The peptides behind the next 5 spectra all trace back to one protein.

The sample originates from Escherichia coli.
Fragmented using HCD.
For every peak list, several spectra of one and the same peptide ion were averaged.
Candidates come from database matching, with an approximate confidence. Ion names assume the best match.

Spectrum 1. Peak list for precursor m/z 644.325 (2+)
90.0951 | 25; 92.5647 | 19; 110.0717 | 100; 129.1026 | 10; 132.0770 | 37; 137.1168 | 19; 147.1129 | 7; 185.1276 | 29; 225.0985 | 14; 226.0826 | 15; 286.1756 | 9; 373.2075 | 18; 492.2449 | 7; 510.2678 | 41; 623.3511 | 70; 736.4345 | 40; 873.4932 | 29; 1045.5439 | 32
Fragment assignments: 185.1276: y1 +R[Label:13C(6)15N(4)] | 286.1756: y2 +T | 373.2075: y3 +S | 510.2678: y4 +H | 623.3511: y5 +L | 736.4345: y6 +L | 873.4932: y7 +H | 1045.5439: y9 +GD | 225.0985: b2-H2O | 226.0826: b2-NH3 | 110.0717: Imm-H
Interpretation: NQGDHLLHSTR[Label:13C(6)15N(4)]
Confidence in the match: secure

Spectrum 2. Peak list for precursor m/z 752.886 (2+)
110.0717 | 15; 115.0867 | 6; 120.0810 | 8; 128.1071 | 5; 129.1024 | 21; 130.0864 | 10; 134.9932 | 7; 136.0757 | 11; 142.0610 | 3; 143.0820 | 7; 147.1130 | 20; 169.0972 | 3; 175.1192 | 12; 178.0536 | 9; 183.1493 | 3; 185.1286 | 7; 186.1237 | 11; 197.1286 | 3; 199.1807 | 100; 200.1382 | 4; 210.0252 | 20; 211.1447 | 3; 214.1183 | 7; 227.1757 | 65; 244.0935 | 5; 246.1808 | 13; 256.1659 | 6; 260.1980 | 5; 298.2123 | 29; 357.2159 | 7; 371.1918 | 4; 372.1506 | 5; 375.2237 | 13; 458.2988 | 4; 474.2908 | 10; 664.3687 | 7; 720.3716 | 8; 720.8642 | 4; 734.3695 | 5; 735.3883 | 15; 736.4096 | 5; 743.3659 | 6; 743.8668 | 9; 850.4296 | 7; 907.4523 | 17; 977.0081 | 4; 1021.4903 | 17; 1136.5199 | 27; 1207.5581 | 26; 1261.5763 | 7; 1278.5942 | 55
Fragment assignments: 147.1130: y1 +K | 246.1808: y2 +V | 375.2237: y3 +E | 474.2908: y4 +V | 664.3687: y5 +W[Trp->Kynurenin] | 850.4296: y7 +DA | 907.4523: y8 +G | 1021.4903: y9 +N | 1136.5199: y10 +D | 1207.5581: y11 +A | 1278.5942: y12 +A | 227.1757: b2 +II | 298.2123: b3 +A | 129.1024: y1-H2O | 130.0864: y1-NH3 | 357.2159: y3-H2O | 1261.5763: y12-NH3 | 199.1807: a2 | 115.0867: int AA-CO | 143.0820: int AA | 185.1286: int IA | 244.0935: int GDA | 256.1659: int IAA | 371.1918: int IAAD | 372.1506: int AADN
Interpretation: IIAADNGDAW[Trp->Kynurenin]VEVK
Confidence in the match: secure

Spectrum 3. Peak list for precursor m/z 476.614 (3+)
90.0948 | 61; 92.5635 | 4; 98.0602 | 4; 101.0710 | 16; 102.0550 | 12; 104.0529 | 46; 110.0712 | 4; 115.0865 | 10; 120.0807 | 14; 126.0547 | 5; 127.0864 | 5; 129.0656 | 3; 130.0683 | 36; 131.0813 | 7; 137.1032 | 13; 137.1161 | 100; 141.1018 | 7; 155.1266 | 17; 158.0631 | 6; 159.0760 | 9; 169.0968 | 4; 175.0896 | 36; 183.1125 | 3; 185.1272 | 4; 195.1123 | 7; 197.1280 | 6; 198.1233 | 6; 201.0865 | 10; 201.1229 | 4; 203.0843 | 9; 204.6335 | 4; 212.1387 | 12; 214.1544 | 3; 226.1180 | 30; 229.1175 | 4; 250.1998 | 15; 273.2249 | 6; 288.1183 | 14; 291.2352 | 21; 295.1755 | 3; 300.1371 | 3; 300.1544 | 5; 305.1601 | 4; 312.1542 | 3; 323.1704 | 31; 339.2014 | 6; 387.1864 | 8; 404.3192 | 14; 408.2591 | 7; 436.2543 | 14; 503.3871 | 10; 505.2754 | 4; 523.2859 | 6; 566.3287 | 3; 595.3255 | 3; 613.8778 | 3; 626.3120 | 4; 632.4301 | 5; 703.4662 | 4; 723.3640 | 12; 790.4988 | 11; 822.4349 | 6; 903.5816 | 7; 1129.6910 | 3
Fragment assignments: 155.1266: y1 +K[Label:13C(6)15N(2)] | 291.2352: y2 +K[Label:13C(6)15N(2)] | 404.3192: y3 +L | 503.3871: y4 +V | 632.4301: y5 +E | 703.4662: y6 +A | 790.4988: y7 +S | 903.5816: y8 +I | 203.0843: b2 +MA | 300.1371: b3 +P | 137.1161: y1-H2O | 273.2249: y2-H2O | 175.0896: a2 | 288.1183: int SAE | 300.1544: int AEV | 323.1704: int PPQ | 339.2014: int PQI | 387.1864: int SAEV | 436.2543: int PPQI | 523.2859: int PPQIS | 626.3120: int PQISAE | 101.0710: Imm-Q | 102.0550: Imm-E | 104.0529: Imm-M
Interpretation: MAPPQISAEVLK[Label:13C(6)15N(2)]K[Label:13C(6)15N(2)]
Confidence in the match: secure

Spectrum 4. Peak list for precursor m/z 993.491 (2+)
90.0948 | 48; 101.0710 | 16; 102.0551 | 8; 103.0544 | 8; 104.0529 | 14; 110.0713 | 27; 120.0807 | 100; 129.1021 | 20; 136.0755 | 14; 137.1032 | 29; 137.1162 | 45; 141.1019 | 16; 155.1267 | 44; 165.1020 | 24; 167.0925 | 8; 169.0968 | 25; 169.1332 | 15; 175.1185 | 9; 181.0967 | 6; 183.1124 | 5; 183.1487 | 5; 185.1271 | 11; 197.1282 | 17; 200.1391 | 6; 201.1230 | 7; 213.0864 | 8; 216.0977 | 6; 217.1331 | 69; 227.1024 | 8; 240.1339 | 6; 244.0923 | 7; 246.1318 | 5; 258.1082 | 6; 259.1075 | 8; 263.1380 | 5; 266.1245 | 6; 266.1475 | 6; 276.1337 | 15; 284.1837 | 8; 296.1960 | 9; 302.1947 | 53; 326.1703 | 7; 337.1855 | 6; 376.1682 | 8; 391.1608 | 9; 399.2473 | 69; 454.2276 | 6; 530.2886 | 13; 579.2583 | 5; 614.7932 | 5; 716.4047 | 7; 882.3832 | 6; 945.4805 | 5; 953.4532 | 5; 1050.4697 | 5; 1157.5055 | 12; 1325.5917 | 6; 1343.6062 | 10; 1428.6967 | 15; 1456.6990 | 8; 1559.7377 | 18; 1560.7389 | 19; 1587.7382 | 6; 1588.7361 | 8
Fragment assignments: 155.1267: y1 +K[Label:13C(6)15N(2)] | 302.1947: y2 +F | 399.2473: y3 +P | 530.2886: y4 +M | 276.1337: b2 +FQ | 391.1608: b3 +D | 1157.5055: b9 | 579.2583: b9^2 | 1343.6062: b11 +VS | 1456.6990: b12 +I | 1587.7382: b13 +M | 137.1162: y1-H2O | 284.1837: y2-H2O | 259.1075: b2-NH3 | 1325.5917: b11-H2O | 1428.6967: a12 | 1559.7377: a13 | 376.1682: int MPF | 101.0710: Imm-Q | 102.0551: Imm-E | 104.0529: Imm-M | 120.0807: Imm-F | 1560.7389: a13 iso1 | 1588.7361: b13 iso1
Interpretation: FQDEEVQR[Label:13C(6)15N(4)]DVSIMPFK[Label:13C(6)15N(2)]
Confidence in the match: secure

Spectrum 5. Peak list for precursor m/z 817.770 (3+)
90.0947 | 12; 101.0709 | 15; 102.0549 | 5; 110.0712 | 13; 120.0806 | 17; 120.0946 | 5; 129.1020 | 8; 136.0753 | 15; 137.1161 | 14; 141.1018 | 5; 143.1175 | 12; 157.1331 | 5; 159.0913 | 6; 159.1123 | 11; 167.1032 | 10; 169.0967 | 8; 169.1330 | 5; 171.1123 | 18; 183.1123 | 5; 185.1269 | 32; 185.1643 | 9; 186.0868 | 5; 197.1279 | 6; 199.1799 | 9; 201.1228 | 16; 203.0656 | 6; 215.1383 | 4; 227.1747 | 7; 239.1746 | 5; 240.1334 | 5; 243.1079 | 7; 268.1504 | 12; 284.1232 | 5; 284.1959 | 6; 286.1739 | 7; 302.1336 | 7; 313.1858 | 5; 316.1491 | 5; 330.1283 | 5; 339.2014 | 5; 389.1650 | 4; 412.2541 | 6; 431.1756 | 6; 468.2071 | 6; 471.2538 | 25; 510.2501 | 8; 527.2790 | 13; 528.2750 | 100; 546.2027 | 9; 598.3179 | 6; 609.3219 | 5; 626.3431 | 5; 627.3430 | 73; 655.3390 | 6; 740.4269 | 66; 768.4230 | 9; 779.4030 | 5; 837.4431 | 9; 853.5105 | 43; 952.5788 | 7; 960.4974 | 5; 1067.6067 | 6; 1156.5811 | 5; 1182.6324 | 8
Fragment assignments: 185.1269: y1 +R[Label:13C(6)15N(4)] | 286.1739: y2 +T | 471.2538: y4 +GQ | 528.2750: y5 +G | 627.3430: y6 +V | 740.4269: y7 +L | 853.5105: y8 +I | 952.5788: y9 +V | 1067.6067: y10 +D | 1182.6324: y11 +D | 171.1123: b2 +VA | 284.1959: b3 +L | 412.2541: b4 +Q | 527.2790: b5 +D | 598.3179: b6 +A | 655.3390: b7 +G | 768.4230: b8 +L | 1156.5811: b12 | 510.2501: b5-NH3 | 837.4431: b9-H2O | 143.1175: a2 | 183.1123: int LS-H2O | 186.0868: int GQ | 199.1799: int IL-CO | 201.1228: int LS | 203.0656: int SD | 227.1747: int IL | 243.1079: int GGQ | 284.1232: int VSD-H2O | 302.1336: int VSD | 313.1858: int ALQ | 316.1491: int SDI | 330.1283: int DDV | 389.1650: int SVSD | 431.1756: int SDID | 101.0709: Imm-Q
Interpretation: VALQDAGLSVSDIDDVILVGGQTR[Label:13C(6)15N(4)]
Confidence in the match: secure

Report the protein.
Chaperone protein DnaK (dnaK, P0A6Y8).

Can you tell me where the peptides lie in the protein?
FQDEEVQRDVSIMPFK (77-92), IIAADNGDAWVEVK (93-106), MAPPQISAEVLKK (110-122), VALQDAGLSVSDIDDVILVGGQTR (322-345), NQGDHLLHSTR (537-547).

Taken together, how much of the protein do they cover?
12% coverage, from 78 of 638 residues.